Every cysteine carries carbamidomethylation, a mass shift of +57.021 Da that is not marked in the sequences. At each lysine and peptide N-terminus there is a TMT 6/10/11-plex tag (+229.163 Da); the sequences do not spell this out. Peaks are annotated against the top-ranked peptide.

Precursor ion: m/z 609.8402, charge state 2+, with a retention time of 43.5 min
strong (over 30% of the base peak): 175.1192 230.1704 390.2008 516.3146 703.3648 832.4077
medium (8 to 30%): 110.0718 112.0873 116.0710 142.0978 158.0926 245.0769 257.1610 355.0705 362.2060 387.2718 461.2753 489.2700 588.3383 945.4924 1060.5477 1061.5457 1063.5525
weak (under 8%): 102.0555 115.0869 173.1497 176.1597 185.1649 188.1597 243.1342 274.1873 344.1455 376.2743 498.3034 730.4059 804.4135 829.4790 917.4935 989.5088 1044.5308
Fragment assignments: 175.1192 y(1), 274.1873 y(2), 387.2718 y(3), 516.3146 y(4), 730.4059 y(6), 829.4790 y(7), 390.2008 b(1), 489.2700 b(2), 588.3383 b(3), 703.3648 b(4), 832.4077 b(5), 945.4924 b(6), 158.0926 y(1)-NH3, 257.1610 y(2)-NH3, 498.3034 y(4)-H2O, 362.2060 a(1), 461.2753 a(2), 804.4135 a(5), 917.4935 a(6), 243.1342 int(EL), 245.0769 int(DE), 344.1455 int(VDE), 102.0555 imm. E, 112.0873 imm. R-NH3, 230.1704 tag ion
Leading candidate: CVVDELVR (prob. 0.99)
Calculated monoisotopic mass: 1217.6641 Da | Mass error: +1.4 ppm | Protein match: Probable cysteine--tRNA ligase, mitochondrial (Cars2, Q8BYM8) | Protein's organism: Mus musculus

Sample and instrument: The biological material was derived from Mus musculus. Proteome profiling of tibialis anterior muscle from wild-type C57BL/6 mice and two dystrophin-deficient Duchenne muscular dystrophy models (mdx and mdx52) at three ages, with three mice per group. Each age was analysed as one TMT10 set containing all three genotypes, then fractionated by peptide isoelectric focusing. Conditions of this sample: strain: C57BL/6 background; material: tibialis anterior muscle; health: mixed: healthy and Duchenne muscular dystrophy models; time: 16 weeks of age; multiplexed genotypes: wild type, mdx, mdx52 (3 mice each); fraction: IEF fraction 38. Digest: trypsin. Instrument used: Q Exactive. Fragmentation used: HCD.